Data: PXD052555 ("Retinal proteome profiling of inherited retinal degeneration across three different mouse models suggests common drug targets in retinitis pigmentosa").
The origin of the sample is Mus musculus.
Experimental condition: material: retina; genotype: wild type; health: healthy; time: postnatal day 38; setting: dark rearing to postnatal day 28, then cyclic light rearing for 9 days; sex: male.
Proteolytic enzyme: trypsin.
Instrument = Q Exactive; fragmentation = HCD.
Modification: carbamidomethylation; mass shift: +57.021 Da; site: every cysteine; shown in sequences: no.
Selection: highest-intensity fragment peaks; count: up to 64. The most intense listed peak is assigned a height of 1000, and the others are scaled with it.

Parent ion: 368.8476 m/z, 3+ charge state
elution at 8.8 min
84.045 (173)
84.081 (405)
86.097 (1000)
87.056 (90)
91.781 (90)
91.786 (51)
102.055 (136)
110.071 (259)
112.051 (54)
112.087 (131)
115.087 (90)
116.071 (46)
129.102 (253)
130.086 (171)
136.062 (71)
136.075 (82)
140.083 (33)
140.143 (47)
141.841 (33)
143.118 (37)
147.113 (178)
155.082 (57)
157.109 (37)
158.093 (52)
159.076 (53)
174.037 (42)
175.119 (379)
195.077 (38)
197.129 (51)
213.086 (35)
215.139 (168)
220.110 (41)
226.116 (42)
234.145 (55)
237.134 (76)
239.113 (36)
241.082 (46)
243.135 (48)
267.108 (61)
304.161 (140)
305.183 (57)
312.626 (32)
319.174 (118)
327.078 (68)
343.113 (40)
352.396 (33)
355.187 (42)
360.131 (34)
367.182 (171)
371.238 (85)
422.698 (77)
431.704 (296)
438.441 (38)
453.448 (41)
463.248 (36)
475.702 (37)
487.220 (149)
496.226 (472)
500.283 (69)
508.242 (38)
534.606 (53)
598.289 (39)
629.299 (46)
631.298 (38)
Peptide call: LEESGREER, probability 0.98
Share of listed intensity explained: 50%
Bond coverage: 5 of 8
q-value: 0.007
Source protein: Kinesin-like protein KIF21A (Kif21a, Q9QXL2)
Protein positions: 562-570
Peak identities: {"175.119": "y1", "304.161": "y2", "367.182": "y6 2+", "431.704": "y7 2+", "496.226": "y8 2+", "243.135": "b2", "157.109": "y1-H2O", "158.093": "y1-NH3", "629.299": "y5-NH3", "422.698": "y7-H2O 2+", "487.220": "y8-H2O 2+", "215.139": "a2", "84.045": "Imm-E-H2O", "86.097": "Imm-L/I", "102.055": "Imm-E", "112.087": "Imm-R-NH3"}